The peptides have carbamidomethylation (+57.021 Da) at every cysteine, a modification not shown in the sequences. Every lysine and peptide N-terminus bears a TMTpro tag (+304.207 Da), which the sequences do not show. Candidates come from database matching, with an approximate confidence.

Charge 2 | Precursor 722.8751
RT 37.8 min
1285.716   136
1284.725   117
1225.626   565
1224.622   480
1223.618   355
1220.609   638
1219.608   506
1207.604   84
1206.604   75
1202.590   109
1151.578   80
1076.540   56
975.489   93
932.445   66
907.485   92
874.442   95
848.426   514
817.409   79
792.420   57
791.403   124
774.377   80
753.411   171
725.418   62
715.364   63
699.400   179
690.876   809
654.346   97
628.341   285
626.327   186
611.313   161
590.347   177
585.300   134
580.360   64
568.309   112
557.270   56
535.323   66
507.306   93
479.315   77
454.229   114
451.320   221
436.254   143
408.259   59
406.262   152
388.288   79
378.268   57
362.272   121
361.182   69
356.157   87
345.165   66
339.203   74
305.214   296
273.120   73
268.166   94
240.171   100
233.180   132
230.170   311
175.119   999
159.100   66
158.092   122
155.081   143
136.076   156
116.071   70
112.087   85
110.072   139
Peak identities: 175.119 = y1+ +R | 361.182 = y3+ +AD | 628.341 = y6+ +PGI | 791.403 = y7+ +Y | 406.262 = b1+ +T | 507.306 = b2+ +T | 654.346 = b3+ +M[Oxidation] | 817.409 = b4+ +Y | 158.092 = y1-NH3+ | 273.120 = y2-NH3+ | 611.313 = y6-NH3+ | 774.377 = y7-NH3+ | 874.442 = y8-CH4SO+ | 975.489 = y9-CH4SO+ | 590.347 = b3-CH4SO+ | 753.411 = b4-CH4SO+ | 907.485 = b6-CH4SO+ | 378.268 = a1+ | 479.315 = a2+ | 690.876 = precursor-CH4SO++ | 268.166 = internal PGI | 339.203 = internal PGIA | 454.229 = internal PGIAD | 112.087 = imm. R-NH3 | 136.076 = imm. Y | 305.214 = intact tag
Potential peptides:
1. TTM[Oxidation]YPGIADR (99%)
Formula: C56[13C]7H102N14[15N]2O20S
Mass error: +0.3 ppm
Matched intensity: 42%
Backbone bonds with an ion: 6 of 9
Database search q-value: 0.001
Precursor neutral mass: 1443.736 Da
Termini: one end was not made by the enzyme
Order not fixed by the main ion series: P5-I7, A8-D9

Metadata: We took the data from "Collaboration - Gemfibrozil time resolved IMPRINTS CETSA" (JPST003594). The origin of the sample is Homo sapiens. Conditions of this sample: strain: PC3; fraction: 8. The proteins had been digested by trypsin. MS/MS on Q Exactive, fragmentation by HCD.